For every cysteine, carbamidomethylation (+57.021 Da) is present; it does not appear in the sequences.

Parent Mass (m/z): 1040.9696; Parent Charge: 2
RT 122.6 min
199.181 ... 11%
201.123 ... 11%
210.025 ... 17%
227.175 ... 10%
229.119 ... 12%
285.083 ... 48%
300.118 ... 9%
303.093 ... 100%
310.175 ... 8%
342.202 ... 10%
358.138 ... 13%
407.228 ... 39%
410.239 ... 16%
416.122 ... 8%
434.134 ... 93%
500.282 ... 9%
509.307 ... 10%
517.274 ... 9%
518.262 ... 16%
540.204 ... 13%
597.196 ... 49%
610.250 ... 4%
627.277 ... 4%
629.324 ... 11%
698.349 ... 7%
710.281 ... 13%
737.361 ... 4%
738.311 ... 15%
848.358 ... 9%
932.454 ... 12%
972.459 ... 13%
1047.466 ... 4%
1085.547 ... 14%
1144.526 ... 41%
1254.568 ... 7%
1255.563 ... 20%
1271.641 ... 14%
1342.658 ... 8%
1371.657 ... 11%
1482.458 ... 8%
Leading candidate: [Carbamyl]-DSGMYLVQPDSFYQPYK, 0.90
Elemental formula: C95H133N21O30S
Error: -0.1 ppm
Cleavages seen: 9 of 16
Precursor neutral mass: 2079.925 Da
Peaks accounted for:
| m/z | ion |
|---|---|
| 310.175 | y2 |
| 407.228 | y3 |
| 698.349 | y5 |
| 932.454 | y7 |
| 1144.526 | y9 |
| 1371.657 | y11 |
| 303.093 | b3 |
| 434.134 | b4 |
| 597.196 | b5 |
| 710.281 | b6 |
| 517.274 | y4-H2O |
| 518.262 | y4-NH3 |
| 1254.568 | y10-H2O |
| 1255.563 | y10-NH3 |
| 285.083 | b3-H2O |
| 416.122 | b4-H2O |
| 300.118 | internal PDS |
| 610.250 | internal PDSFY |
| 738.311 | internal PDSFYQ |

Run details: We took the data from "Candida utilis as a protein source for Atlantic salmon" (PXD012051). The sample is from Salmo salar. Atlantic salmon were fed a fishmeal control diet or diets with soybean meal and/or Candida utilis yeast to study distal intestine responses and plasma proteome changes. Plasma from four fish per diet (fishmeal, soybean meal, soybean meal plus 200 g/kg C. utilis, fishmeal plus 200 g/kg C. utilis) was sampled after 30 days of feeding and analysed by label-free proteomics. Sample conditions: material: blood plasma. Digestion was done with trypsin. The peptides were measured on Q Exactive.